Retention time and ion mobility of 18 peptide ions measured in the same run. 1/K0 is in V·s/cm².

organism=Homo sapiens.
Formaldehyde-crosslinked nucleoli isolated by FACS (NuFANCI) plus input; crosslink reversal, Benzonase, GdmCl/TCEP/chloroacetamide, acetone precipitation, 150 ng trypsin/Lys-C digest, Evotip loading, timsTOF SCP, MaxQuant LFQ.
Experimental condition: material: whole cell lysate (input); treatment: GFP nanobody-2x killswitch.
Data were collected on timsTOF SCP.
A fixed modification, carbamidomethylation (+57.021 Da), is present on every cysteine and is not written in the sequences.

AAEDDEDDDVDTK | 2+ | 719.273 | 11.5 min | 0.955
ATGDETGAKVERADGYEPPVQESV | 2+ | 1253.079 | 27.0 min | 1.269
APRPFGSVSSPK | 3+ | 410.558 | 19.1 min | 0.773
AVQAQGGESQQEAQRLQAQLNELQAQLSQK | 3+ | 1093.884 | 47.7 min | 1.106
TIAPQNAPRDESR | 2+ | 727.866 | 12.7 min | 1.016
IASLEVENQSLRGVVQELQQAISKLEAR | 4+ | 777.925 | 63.1 min | 0.983
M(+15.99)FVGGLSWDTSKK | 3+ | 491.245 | 37.3 min | 0.798
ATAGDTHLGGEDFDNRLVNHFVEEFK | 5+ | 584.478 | 45.8 min | 0.889
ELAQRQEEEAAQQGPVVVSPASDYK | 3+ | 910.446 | 28.2 min | 0.976
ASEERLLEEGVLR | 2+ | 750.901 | 32.9 min | 1.051
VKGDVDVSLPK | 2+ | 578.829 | 23.9 min | 0.915
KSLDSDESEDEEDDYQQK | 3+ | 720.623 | 14.0 min | 0.876
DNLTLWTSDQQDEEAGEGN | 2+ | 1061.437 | 39.2 min | 1.166
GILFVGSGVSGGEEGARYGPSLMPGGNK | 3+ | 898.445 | 44.4 min | 1.001
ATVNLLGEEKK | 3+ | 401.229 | 22.9 min | 0.715
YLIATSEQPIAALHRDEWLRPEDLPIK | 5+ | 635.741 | 47.8 min | 0.938
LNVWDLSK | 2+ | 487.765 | 38.6 min | 0.807
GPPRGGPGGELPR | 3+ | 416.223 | 16.1 min | 0.763